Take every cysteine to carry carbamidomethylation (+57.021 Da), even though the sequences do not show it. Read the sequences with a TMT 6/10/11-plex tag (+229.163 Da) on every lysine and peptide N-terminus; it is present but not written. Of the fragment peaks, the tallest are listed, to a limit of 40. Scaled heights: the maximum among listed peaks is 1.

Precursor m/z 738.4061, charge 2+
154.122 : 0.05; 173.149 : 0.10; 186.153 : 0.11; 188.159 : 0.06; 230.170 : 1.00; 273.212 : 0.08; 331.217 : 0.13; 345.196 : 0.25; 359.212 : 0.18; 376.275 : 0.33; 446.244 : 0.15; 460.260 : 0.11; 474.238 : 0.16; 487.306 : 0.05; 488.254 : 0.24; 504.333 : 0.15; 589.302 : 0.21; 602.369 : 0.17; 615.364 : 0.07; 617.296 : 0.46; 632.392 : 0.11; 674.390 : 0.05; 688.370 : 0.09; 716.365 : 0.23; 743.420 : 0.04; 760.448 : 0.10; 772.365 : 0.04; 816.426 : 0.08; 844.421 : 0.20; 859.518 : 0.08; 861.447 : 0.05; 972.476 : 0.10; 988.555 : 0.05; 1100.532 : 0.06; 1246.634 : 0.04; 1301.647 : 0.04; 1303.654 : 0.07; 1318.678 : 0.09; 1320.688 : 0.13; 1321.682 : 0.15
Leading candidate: EEEVQQQK (0.99)
Mods: only the fixed ones
Molecular formula: C57[13C]8H108N14[15N]2O22
Calculated mass: 1474.8033 Da
Share of listed intensity explained: 69%
Cleavages seen: 7 of 7
Residues whose order the peaks leave open: none
Fragment annotation:
230.170  tag ion
331.217  a1
359.212  b1
376.275  y1
460.260  a2
487.306  y2-NH3
488.254  b2
504.333  y2
589.302  a3
615.364  y3-NH3
617.296  b3
632.392  y3
688.370  a4
716.365  b4
743.420  y4-NH3
760.448  y4
816.426  a5
844.421  b5
859.518  y5
972.476  b6
988.555  y6
1100.532  b7

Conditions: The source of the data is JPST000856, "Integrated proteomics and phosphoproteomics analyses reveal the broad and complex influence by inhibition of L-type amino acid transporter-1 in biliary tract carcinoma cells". Sampled organism(s): Homo sapiens. Experimental condition: strain: HuCCT1; material: biliary tract cancer cells; extract: whole proteome. Peptides were produced with trypsin as the protease. Note that the instrument was Q Exactive.